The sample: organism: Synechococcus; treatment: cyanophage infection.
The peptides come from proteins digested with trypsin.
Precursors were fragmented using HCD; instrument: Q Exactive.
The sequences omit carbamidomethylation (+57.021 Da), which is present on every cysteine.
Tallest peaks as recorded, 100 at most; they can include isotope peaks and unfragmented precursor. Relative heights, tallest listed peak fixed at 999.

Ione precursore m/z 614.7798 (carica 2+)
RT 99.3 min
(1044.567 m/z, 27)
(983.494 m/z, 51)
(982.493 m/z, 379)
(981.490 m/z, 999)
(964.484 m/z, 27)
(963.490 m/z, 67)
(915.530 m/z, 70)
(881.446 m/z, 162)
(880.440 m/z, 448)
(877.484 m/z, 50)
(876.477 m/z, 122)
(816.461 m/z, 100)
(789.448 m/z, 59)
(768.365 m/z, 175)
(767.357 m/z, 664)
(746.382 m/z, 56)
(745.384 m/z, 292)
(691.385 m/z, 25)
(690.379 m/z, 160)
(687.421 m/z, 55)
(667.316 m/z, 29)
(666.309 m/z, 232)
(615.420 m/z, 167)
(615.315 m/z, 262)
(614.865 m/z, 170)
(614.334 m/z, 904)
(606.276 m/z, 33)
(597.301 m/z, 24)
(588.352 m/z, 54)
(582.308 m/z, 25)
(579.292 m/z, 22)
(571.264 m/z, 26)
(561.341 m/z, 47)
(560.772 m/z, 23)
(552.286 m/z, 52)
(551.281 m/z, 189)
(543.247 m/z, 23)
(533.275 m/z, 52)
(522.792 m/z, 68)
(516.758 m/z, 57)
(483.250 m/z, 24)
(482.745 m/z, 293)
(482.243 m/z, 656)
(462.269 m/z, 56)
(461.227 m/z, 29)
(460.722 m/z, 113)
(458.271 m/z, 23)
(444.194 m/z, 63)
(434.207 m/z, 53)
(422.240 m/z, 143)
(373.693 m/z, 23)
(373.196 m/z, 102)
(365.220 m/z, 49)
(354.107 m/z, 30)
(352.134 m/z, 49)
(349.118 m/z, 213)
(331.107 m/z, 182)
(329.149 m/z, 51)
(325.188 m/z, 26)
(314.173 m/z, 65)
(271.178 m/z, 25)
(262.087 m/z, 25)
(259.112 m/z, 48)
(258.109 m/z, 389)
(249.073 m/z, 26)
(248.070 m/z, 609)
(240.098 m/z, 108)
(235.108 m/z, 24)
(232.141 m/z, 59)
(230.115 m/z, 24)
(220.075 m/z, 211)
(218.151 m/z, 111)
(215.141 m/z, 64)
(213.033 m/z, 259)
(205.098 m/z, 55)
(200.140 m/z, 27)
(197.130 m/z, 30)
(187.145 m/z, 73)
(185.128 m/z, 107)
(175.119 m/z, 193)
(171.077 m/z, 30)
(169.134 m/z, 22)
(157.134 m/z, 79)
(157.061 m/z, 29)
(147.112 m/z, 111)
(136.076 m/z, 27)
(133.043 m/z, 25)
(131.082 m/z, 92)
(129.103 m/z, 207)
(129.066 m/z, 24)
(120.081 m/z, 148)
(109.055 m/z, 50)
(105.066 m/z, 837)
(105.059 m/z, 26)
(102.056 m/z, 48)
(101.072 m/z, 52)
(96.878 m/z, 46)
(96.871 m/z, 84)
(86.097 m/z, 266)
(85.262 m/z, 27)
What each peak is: y1+ +K 147.112, y2+ +A 218.151, y3+ +F 365.220, y4+ +G 422.240, y5+ +E 551.281, y6+ +D 666.309, y7+ +T 767.357, y8+ +L 880.440, y9+ +T 981.490, y10++ +C 571.264, b2+ +SC 248.070, b3+ +T 349.118, y1-H2O+ 129.103, y2-H2O+ 200.140, y5-H2O+ 533.275, y9-H2O++ 482.243, b3-H2O+ 331.107, b4-H2O+ 444.194, a2+ 220.075, int TL-CO 187.145, int TL-H2O 197.130, int GF 205.098, int TL 215.141, int CT 262.087, L/I immonium 86.097, E immonium 102.056, F immonium 120.081, C(cam) immonium 133.043, b2+ M+1 249.073, y9-H2O++ M+1 482.745, y9-H2O++ M+2 483.250, y5+ M+1 552.286, y6+ M+1 667.316, y7+ M+1 768.365, y8+ M+1 881.446, y9+ M+1 982.493, y9+ M+2 983.494
Possible peptides:
1. SCTLTDEGFAK (prob. 99%)
Molecular formula: C51H81N13O20S; Theoretical neutral mass: 1227.5442 Da; Precursor error: +0.7 ppm; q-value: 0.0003; Observed mass: 1227.545 Da; Order not fixed by the main ion series: none